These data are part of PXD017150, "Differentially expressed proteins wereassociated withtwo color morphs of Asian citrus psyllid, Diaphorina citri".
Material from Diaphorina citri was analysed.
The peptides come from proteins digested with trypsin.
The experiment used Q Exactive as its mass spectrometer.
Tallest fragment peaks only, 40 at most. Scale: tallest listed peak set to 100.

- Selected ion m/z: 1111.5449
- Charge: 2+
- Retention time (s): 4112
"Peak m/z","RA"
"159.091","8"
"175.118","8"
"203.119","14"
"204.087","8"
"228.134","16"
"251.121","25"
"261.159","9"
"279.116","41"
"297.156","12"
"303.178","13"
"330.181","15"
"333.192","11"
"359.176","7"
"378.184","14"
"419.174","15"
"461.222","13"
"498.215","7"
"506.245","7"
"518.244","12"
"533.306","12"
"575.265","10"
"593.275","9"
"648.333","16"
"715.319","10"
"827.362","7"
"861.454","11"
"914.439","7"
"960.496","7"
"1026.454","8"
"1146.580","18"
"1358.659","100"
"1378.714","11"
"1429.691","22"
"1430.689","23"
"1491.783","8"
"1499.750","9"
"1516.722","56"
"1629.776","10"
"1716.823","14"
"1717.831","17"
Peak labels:
- 333.192: y2 +WK
- 533.306: y4 +SL
- 648.333: y5 +D
- 861.454: y7 +NV
- 1146.580: y10 +GEV
- 1358.659: y12 +PD
- 1429.691: y13 +A
- 1516.722: y14 +S
- 1716.823: y16 +SI
- 279.116: b2 +FM
- 378.184: b3 +V
- 506.245: b4 +Q
- 593.275: b5 +S
- 914.439: y17-NH3++
- 575.265: b5-H2O
- 251.121: a2
- 228.134: int(VQ)
- 359.176: int(MVQ)
- 159.091: imm W
- 1430.689: y13 M+1
- 1717.831: y16 M+1
Proposed peptide: FMVQSISAPDGEVNVDSLWK, 0.99
PTMs: none | Elemental formula: C99H152N24O32S | Precursor error: +1.2 ppm | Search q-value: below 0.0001 | Precursor neutral mass: 2221.075 Da